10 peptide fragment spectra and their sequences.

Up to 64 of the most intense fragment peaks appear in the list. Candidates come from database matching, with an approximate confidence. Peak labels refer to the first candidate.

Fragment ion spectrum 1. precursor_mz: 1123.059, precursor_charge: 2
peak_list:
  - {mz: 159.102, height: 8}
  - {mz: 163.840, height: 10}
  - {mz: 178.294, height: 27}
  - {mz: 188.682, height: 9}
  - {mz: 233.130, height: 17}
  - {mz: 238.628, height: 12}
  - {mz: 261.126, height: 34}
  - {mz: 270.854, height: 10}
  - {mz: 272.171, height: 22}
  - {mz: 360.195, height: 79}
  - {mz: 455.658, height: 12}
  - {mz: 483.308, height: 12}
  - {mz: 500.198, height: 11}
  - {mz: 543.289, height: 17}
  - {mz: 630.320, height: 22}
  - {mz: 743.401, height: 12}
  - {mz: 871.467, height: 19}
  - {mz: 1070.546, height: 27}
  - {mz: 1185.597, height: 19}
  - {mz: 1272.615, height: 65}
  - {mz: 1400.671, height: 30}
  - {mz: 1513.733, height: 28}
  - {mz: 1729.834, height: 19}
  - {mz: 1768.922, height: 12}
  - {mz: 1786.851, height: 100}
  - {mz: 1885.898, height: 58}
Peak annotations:
233.130 → a2
261.126 → b2
272.171 → y2
360.195 → b3
543.289 → y5
630.320 → y6
743.401 → y7
871.467 → y8
1070.546 → y10
1185.597 → y11
1272.615 → y12
1400.671 → y13
1729.834 → y16
1786.851 → y17
1885.898 → y18
Likeliest peptide: M(ox)LVVGSELQSDAQQLSAEAPR
P(correct): 99%
Other possibilities: none in contention
Matched intensity: 78%
Cleavages seen: 13 of 20
Observed mass: 2244.103 Da

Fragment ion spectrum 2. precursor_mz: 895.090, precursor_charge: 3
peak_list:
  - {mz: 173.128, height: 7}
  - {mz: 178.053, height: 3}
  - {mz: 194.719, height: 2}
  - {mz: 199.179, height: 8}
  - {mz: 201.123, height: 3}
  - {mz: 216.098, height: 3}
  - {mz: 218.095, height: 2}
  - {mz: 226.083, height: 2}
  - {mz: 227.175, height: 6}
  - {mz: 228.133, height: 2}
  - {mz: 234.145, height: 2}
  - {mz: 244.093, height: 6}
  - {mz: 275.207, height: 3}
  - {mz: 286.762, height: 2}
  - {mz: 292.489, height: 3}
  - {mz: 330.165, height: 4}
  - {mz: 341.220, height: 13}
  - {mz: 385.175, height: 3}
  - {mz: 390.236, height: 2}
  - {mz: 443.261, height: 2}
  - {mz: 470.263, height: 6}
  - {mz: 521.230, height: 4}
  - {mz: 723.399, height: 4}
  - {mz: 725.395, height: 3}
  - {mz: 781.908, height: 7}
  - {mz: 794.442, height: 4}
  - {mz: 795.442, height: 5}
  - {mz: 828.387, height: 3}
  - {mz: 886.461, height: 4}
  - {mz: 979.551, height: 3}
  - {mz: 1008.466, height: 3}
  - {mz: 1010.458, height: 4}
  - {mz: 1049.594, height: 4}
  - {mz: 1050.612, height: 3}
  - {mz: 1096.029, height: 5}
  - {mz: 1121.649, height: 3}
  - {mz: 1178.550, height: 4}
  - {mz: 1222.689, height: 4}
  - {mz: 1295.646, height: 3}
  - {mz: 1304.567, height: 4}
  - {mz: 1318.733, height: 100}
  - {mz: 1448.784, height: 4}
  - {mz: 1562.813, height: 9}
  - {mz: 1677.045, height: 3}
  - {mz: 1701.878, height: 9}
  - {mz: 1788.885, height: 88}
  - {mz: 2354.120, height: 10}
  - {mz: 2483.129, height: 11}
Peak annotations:
173.128 → a2
201.123 → b2
234.145 → y2
330.165 → b3
385.175 → y7-NH3^2+
828.387 → y21^3+
1096.029 → y19^2+
1295.646 → y12
1701.878 → y15
2354.120 → y20
2483.129 → y21
Likeliest peptide: SIEYC(cam)DVDHRLPGNQIFGYGQSK
P(correct): 90%
Other possibilities: none in contention
Matched intensity: 15%
Cleavages seen: 6 of 22
Observed mass: 2682.248 Da

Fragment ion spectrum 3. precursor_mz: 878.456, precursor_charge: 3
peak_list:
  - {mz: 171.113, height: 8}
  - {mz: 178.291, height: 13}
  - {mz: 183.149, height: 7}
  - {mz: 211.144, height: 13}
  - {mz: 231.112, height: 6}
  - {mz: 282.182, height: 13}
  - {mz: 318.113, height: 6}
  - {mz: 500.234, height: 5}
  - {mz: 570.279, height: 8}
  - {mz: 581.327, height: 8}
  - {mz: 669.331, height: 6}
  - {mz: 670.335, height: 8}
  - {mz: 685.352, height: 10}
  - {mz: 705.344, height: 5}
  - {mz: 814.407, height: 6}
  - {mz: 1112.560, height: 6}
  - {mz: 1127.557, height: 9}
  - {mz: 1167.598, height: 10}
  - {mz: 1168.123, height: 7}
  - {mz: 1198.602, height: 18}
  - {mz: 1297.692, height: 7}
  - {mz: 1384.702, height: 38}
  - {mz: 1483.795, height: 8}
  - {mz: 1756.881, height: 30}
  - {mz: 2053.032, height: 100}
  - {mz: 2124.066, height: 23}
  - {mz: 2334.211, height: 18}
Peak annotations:
171.113 → b2
183.149 → int(PL-CO)
211.144 → int(PL)
282.182 → int(PLA)
500.234 → y4
581.327 → b6
1127.557 → y10
1167.598 → y22^2+
1198.602 → y11
1297.692 → y12
1384.702 → y13
1483.795 → y14
2053.032 → y19
2124.066 → y20
2334.211 → y22
Likeliest peptide: VAEPLAPC(cam)QALVSVADVQATLHGMR
P(correct): 90%
Other possibilities: none in contention
Matched intensity: 72%
Cleavages seen: 10 of 24
Observed mass: 2632.346 Da

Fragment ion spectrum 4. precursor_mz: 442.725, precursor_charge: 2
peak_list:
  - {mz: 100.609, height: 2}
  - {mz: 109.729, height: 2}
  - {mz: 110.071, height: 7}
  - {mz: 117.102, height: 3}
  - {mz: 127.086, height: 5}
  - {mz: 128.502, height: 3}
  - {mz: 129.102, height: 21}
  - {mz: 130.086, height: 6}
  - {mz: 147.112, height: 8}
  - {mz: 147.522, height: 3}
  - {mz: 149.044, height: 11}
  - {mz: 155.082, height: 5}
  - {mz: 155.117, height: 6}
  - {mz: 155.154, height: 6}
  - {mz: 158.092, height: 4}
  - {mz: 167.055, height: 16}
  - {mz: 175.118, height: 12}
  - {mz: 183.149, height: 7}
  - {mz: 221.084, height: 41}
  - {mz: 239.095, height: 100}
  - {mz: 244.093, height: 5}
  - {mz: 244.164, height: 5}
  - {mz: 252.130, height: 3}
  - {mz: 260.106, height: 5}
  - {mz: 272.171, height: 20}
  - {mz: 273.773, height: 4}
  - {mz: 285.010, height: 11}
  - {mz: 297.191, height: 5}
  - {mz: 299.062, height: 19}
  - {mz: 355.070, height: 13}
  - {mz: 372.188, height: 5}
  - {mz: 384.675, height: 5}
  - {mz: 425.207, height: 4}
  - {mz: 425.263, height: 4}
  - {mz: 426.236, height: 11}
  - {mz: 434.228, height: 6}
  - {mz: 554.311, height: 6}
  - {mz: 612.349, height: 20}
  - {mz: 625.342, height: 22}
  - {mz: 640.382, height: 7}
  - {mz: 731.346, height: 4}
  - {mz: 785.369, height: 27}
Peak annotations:
110.071 → immonium H
158.092 → y1-NH3
175.118 → y1
260.106 → b2
384.675 → y6-NH3^2+
425.263 → y3
554.311 → y4
625.342 → y5
785.369 → y6
Likeliest peptide: VC(cam)AEHLR
P(correct): 98%
Other possibilities: none in contention
Matched intensity: 19%
Cleavages seen: 5 of 6
Observed mass: 883.435 Da

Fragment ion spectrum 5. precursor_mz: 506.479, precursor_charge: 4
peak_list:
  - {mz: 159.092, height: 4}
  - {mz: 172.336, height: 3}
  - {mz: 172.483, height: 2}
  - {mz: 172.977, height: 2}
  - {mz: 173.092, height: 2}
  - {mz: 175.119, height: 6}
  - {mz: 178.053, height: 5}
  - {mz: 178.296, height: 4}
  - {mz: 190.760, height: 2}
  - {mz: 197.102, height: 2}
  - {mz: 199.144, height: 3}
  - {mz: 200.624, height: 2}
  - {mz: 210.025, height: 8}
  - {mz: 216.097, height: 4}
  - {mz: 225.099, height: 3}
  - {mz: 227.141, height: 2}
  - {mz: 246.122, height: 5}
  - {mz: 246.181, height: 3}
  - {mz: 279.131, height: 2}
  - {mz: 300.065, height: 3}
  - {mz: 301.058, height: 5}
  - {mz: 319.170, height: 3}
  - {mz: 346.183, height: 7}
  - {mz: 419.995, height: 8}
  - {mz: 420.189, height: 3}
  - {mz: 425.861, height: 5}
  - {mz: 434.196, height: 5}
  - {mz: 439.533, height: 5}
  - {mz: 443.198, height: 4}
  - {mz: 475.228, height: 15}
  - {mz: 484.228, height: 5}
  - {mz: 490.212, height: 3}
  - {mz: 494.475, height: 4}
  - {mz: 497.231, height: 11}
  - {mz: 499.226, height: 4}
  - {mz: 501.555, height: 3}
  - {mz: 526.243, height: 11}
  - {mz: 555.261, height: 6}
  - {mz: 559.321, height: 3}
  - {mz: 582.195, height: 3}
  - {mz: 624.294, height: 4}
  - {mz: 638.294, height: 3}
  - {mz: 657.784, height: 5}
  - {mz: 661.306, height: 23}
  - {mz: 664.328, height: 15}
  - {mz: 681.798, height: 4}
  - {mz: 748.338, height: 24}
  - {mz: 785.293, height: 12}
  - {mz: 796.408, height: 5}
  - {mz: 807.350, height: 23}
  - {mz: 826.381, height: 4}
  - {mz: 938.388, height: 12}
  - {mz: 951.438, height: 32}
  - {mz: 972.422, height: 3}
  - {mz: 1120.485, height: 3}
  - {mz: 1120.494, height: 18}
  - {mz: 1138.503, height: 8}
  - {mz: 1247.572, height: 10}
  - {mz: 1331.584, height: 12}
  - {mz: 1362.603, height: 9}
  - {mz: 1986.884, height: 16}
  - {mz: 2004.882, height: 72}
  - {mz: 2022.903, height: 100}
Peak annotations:
159.092 → immonium W
175.119 → y1
346.183 → y3
425.861 → b11^3+
434.196 → y7-H2O^2+
443.198 → y7^2+
475.228 → y4
490.212 → y12^3+
526.243 → b9^2+
555.261 → b5
638.294 → b11^2+
657.784 → y11-NH3^2+
661.306 → y5
681.798 → b12^2+
748.338 → y6
807.350 → b7
938.388 → b8
972.422 → y8
1120.494 → b10-H2O
1138.503 → b10
1331.584 → y11
1362.603 → b12
2022.903 → precursor
Likeliest peptide: SRHSSHDMLSHSWEGNR
P(correct): 99%
Other possibilities: none in contention
Matched intensity: 52%
Cleavages seen: 11 of 16
Observed mass: 2021.887 Da

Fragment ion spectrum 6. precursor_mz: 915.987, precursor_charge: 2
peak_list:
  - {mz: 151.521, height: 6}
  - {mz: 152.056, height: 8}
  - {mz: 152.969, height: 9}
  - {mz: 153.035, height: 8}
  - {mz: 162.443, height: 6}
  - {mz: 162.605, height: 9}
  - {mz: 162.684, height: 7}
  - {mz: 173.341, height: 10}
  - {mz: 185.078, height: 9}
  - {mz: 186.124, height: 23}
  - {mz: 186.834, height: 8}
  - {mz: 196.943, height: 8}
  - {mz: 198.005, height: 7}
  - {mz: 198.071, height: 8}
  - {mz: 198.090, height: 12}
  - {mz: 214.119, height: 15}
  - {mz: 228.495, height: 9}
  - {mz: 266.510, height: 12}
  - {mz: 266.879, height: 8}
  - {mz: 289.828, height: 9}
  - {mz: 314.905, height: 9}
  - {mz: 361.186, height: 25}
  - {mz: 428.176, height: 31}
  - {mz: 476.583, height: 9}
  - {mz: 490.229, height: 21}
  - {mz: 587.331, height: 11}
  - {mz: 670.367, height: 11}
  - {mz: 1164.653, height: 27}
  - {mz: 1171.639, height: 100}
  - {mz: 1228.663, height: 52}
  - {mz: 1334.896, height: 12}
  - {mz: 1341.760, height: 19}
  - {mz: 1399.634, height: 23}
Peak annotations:
186.124 → a2
214.119 → b2
361.186 → b3
490.229 → b4
1171.639 → y11
1228.663 → y12
1341.760 → y13
Likeliest peptide: NVFELGPPVM(ox)LDAATLK
P(correct): 90%
Other possibilities: none in contention
Matched intensity: 47%
Cleavages seen: 5 of 16
Observed mass: 1829.959 Da

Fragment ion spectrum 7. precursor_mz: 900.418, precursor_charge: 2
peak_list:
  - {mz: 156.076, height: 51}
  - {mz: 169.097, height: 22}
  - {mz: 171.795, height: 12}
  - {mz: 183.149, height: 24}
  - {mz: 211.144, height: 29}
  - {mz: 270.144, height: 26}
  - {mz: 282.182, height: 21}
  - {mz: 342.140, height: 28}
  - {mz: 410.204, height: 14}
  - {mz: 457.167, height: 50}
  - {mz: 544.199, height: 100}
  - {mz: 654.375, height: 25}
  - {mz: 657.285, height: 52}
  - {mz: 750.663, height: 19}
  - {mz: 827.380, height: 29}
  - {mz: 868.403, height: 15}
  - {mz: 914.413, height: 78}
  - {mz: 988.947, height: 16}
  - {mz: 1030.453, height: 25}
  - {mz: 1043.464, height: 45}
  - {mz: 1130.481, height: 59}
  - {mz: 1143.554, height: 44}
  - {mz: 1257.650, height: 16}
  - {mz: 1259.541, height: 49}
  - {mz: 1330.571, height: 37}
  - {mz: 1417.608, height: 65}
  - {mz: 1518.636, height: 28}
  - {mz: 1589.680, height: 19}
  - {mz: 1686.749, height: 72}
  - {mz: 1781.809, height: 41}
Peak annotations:
156.076 → y1
169.097 → int(PA)
183.149 → a2
211.144 → b2
270.144 → int(PAT)
282.182 → b3
342.140 → y3
457.167 → y4
544.199 → y5
657.285 → y6
827.380 → y8
868.403 → b9-H2O
914.413 → y9
1043.464 → y10
1130.481 → y11
1143.554 → b12
1259.541 → y12
1330.571 → y13
1417.608 → y14
1518.636 → y15
1589.680 → y16
1686.749 → y17
Likeliest peptide: LPATSAESESAVISDGEH
P(correct): 99%
Other possibilities: none in contention
Matched intensity: 85%
Cleavages seen: 15 of 17
Observed mass: 1798.821 Da

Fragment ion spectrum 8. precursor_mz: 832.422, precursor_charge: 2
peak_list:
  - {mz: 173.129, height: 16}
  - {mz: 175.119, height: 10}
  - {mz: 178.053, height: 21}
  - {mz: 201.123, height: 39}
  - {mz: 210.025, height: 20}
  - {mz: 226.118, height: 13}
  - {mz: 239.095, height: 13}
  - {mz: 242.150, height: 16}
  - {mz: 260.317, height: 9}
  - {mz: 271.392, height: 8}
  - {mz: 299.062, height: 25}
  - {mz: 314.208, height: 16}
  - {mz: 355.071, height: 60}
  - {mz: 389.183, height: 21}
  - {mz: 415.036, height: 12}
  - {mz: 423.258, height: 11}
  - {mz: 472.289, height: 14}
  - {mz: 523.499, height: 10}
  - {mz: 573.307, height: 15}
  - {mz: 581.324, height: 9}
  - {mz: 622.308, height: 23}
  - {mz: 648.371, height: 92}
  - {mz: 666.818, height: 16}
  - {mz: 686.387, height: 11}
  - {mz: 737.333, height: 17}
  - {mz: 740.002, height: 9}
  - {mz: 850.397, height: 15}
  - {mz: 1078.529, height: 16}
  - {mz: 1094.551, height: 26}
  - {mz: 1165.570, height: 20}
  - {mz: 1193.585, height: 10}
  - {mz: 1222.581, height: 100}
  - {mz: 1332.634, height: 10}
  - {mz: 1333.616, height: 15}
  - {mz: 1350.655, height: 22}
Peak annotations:
173.129 → a2
201.123 → b2
242.150 → int(LQ)
314.208 → b3
622.308 → y6
666.818 → y13-H2O^2+
737.333 → y7
1078.529 → y10
1165.570 → y11
1222.581 → y12
1332.634 → y13-H2O
1333.616 → y13-NH3
1350.655 → y13
Likeliest peptide: SLLQGSDLLDTSGTEK
P(correct): 90%
Other possibilities: none in contention
Matched intensity: 43%
Cleavages seen: 7 of 15
Observed mass: 1662.829 Da

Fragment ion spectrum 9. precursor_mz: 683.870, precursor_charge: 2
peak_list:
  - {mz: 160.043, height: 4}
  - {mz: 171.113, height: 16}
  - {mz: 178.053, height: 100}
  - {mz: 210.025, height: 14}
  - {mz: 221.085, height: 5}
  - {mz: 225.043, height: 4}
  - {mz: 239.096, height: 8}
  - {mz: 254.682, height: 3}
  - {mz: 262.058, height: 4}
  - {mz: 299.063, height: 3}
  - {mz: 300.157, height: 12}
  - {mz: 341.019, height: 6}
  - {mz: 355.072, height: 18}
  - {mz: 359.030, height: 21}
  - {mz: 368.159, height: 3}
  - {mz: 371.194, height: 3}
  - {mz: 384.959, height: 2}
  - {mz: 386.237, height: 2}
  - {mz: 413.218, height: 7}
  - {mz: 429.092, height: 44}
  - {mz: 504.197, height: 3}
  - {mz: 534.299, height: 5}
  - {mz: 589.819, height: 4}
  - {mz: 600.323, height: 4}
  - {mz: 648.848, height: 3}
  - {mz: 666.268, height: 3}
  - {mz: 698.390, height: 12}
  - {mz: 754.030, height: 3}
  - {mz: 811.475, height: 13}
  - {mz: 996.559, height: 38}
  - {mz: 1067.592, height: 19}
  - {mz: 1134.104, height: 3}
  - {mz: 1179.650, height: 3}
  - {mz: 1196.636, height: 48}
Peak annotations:
171.113 → b2
300.157 → b3
371.194 → b4
413.218 → y3
534.299 → y10^2+
589.819 → y11-H2O^2+
698.390 → y6
811.475 → y7
996.559 → y9
1067.592 → y10
1196.636 → y11
Likeliest peptide: AVEAGQLVSVHEK
P(correct): 99%
Other possibilities: none in contention
Matched intensity: 40%
Cleavages seen: 6 of 12
Observed mass: 1365.725 Da

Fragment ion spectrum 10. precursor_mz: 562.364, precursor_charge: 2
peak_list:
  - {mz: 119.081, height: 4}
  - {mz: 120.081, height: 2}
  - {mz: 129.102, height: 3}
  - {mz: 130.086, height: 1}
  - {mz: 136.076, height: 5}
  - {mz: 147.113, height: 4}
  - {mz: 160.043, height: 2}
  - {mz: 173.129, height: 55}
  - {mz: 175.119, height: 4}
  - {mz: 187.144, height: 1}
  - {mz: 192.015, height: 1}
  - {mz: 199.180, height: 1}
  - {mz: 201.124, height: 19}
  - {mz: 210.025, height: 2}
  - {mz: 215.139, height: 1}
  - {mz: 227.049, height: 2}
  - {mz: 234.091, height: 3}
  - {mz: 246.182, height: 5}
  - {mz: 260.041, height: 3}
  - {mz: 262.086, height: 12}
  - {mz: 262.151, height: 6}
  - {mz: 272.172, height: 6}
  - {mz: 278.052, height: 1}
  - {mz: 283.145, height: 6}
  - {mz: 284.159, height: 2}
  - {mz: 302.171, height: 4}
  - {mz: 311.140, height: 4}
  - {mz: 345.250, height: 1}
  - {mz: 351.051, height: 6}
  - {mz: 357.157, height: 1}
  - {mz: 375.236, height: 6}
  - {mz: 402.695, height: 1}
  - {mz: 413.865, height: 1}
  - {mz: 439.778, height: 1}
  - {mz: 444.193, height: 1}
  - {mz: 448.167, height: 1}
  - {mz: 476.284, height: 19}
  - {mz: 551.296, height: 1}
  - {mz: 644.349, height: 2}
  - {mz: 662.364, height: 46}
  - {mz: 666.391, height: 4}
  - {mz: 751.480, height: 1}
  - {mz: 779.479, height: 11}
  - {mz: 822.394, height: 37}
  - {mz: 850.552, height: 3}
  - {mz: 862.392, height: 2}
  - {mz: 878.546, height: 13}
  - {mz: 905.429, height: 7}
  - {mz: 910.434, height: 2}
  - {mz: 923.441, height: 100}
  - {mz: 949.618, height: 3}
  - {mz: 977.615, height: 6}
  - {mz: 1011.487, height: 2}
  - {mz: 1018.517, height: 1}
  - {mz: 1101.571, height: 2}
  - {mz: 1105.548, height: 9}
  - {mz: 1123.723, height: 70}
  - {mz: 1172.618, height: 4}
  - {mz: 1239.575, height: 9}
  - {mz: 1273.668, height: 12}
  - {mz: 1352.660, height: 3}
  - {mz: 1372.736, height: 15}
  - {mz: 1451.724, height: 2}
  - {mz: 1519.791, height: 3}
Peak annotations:
129.102 → y1-H2O
130.086 → y1-NH3
147.113 → y1
246.182 → y2
345.250 → y3
439.778 → b8^2+
666.391 → b6
751.480 → a7
779.479 → b7
850.552 → a8
878.546 → b8
949.618 → y9-H2O
977.615 → b9
1123.723 → precursor
Likeliest peptide: RLEPLGIVVK
P(correct): 90%
Other possibilities: none in contention
Matched intensity: 22%
Cleavages seen: 4 of 9
Observed mass: 1122.713 Da

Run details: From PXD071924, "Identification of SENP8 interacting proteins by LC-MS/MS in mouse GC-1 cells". The sample was prepared from Mus musculus. The proteins had been digested by trypsin. The instrument was Orbitrap Fusion Lumos. Fragment m/z values are singly charged equivalents where a charge could be assigned, and as recorded otherwise.